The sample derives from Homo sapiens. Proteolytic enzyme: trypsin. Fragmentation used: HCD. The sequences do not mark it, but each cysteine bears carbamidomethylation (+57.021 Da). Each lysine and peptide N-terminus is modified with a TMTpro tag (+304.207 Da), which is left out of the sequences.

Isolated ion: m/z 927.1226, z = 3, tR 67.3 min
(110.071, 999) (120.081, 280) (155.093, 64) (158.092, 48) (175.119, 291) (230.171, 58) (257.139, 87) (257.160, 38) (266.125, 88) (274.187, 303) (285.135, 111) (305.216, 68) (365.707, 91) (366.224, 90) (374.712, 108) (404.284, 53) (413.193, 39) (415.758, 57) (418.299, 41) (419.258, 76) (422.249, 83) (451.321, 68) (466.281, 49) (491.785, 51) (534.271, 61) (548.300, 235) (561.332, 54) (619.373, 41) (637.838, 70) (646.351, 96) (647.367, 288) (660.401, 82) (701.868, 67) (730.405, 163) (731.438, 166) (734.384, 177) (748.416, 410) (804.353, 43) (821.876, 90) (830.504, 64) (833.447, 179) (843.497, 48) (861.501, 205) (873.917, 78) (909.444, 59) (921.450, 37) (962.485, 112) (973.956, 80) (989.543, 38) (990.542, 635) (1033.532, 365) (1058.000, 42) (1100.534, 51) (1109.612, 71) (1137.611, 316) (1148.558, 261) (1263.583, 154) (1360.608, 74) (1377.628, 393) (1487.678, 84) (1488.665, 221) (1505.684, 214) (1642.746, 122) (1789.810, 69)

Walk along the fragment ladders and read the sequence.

Precursor record: m/z 927.1226 | charge 3+ | neutral mass 2778.346 Da.

y ladder as read from the C-terminus, with water plus a proton (19.018) as the base:
y1 175.119: +156.101 = R
y2 274.187: +99.068 = V
y4 534.271: +260.084 = tentatively E + M, order unknown
y6 734.384: +200.113 = tentatively L/I + S, or T + V, order unknown
y7 833.447: +99.063 = V
y8 962.485: +129.038 = E
y9 1033.532: +71.047 = A
y10 1148.558: +115.026 = D
y11 1263.583: +115.025 = D
y12 1377.628: +114.045 = N
y13 1505.684: +128.056 = Q
y14 1642.746: +137.062 = H
y15 1789.810: +147.064 = F
Between the last y ion and the whole peptide (MH+): 989.54 = a gap that this step does not resolve

b ions, from the N-terminus, starting at a proton (1.007):
b1 419.258: +418.251 = N with the terminal +304.21
b2 548.300: +129.042 = E
b3 647.367: +99.067 = V
b4 748.416: +101.049 = T
b5 861.501: +113.085 = L/I
b6 990.542: +129.041 = E
b7 1137.611: +147.069 = F

Together the steps give NEVTLEFHQNDDAEV[200.113][260.084]VR, with each open stretch written as its mass. L = Leu or Ile.

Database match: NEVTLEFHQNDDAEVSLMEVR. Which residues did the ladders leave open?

200.113: SL, 200.116 by calculation
260.084: ME, 260.083 by calculation
Total: 2778.346 Da calculated, 2778.346 Da from the precursor.

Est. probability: 99%
Peak labels: H immonium 110.071, F immonium 120.081, y1-NH3 158.092, y1 175.119, FH-CO internal 257.139, y2-NH3 257.160, HQ internal 266.125, y2 274.187, FH internal 285.135, tag ion 305.216, FHQ internal 413.193, b1 419.258, y4 534.271, b2 548.300, a3 619.373, b8^2+ 637.838, b3 647.367, b9^2+ 701.868, b4-H2O 730.405, y6 734.384, b4 748.416, y14^2+ 821.876, y7 833.447, b5-H2O 843.497, b5 861.501, b12^2+ 873.917, b13^2+ 909.444, prec-NH3^3+ 921.450, y8 962.485, b14^2+ 973.956, b6 990.542, y9 1033.532, b16-H2O^2+ 1058.000, a7 1109.612, b7 1137.611, y10 1148.558, y11 1263.583, y12-NH3 1360.608, y12 1377.628, y13-H2O 1487.678, y13-NH3 1488.665, y13 1505.684, y14 1642.746, y15 1789.810